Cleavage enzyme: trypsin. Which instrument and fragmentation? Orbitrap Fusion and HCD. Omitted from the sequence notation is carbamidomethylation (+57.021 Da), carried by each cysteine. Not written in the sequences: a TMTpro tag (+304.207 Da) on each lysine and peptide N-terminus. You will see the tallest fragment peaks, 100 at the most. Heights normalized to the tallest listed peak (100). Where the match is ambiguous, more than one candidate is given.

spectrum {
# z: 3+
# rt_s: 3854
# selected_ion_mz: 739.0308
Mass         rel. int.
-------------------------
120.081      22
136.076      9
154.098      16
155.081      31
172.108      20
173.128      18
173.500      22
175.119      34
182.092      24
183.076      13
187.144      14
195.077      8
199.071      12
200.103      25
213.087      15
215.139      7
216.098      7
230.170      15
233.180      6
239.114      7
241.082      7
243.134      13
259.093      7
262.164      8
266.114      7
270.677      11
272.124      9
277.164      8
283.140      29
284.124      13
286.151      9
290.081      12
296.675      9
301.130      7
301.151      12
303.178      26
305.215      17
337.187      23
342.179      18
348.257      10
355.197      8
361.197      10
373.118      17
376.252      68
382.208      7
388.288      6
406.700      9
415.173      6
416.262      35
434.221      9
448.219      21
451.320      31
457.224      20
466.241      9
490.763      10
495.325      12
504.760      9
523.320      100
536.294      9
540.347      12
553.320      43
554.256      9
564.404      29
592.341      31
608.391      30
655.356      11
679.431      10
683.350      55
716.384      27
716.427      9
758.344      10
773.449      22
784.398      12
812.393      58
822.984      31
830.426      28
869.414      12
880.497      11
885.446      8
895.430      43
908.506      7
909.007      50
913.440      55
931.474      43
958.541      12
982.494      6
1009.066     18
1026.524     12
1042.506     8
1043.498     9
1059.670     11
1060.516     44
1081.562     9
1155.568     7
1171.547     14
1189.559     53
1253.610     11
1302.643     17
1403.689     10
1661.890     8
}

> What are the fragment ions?
523.320: b2 | 376.252: b1 | 812.393: b4 | 683.350: b3 | 913.440: b5 | 1189.559: y9 | 1060.516: y8 | 895.430: b5-H2O | 553.320: y4 | 931.474: y7 | 416.262: y3 | 175.119: y1 | 830.426: y6 | 716.384: y5 | 303.178: y2 | 120.081: imm. F | 1302.643: y10 | 305.215: tag ion | 1171.547: y9-H2O | 187.144: TL-CO internal | 243.134: LE internal | 495.325: a2 | 1026.524: b6 | 290.081: CE internal | 784.398: a4 | 655.356: a3 | 1403.689: y11 | 348.257: a1 | 286.151: y2-NH3 | 466.241: y7^2 | 536.294: y4-NH3 | 1043.498: y8-NH3 | 136.076: imm. Y | 885.446: a5 | 1042.506: y8-H2O | 277.164: y4^2 | 241.082: EE-H2O internal | 301.130: YH internal | 1155.568: b7 | 259.093: EE internal | 216.098: TN internal | 215.139: TL internal | 415.173: NYH internal

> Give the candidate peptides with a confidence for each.
AFCETLEETNYHLQR - secure

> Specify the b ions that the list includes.
b1, b2, b3, b4, b5, b6 and b7.

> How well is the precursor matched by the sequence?
Calculated m/z: 739.0306; error: +0.3 ppm.